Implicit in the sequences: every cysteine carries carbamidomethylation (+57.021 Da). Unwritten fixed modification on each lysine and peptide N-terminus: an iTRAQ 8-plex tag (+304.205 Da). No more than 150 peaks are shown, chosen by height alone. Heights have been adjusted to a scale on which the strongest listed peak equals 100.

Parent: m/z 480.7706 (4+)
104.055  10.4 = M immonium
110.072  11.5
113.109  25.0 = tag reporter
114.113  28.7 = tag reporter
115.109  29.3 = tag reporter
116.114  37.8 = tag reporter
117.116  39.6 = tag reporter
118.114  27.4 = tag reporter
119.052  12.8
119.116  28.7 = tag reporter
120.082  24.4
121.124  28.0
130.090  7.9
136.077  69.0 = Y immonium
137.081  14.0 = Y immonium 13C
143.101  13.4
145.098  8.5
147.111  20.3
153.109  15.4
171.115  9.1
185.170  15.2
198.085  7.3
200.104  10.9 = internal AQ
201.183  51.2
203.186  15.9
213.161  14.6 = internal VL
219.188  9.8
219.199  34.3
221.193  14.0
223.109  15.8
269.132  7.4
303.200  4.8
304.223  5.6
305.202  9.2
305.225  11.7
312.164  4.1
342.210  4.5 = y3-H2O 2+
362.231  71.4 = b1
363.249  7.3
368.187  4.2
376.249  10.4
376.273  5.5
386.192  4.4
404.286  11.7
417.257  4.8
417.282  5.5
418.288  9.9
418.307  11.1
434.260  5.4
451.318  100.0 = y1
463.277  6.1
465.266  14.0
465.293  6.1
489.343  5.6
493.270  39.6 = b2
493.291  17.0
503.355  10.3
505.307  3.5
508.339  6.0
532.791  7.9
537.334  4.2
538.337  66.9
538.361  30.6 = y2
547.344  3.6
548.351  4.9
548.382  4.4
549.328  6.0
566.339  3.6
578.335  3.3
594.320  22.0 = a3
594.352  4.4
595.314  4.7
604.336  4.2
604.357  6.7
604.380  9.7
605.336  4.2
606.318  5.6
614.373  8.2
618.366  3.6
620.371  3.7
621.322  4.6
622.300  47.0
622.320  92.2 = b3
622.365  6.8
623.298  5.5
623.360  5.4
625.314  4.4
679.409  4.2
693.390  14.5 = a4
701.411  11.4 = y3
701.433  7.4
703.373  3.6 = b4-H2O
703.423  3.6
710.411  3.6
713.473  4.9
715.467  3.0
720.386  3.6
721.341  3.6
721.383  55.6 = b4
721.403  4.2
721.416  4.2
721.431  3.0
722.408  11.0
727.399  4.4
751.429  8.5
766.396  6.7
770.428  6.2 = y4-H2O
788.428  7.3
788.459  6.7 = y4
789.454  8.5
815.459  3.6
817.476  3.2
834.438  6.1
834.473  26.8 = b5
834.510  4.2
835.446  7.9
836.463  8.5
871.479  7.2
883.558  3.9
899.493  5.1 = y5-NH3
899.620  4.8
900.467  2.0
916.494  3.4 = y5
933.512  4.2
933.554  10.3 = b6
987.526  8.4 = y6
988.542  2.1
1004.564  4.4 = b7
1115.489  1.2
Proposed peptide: GMEVLVAQSYSK (almost certain, 99%)
Modified residues: only the fixed ones
Formula: C71[13C]14H142N20[15N]2O25S
Monoisotopic mass: 1919.0648 Da
Explained intensity: 49%
Cleavages seen: 11 of 11
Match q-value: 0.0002
Stretches of unproven order: none

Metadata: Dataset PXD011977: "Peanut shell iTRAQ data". The sample was taken from Arachis hypogaea. Experimental condition: run type: fraction series; material: shell; extract: high-pH reversed-phase peptide fraction; itraq channels: mixed treatment conditions. The sample was digested using trypsin. Acquisition instrument: TripleTOF 5600.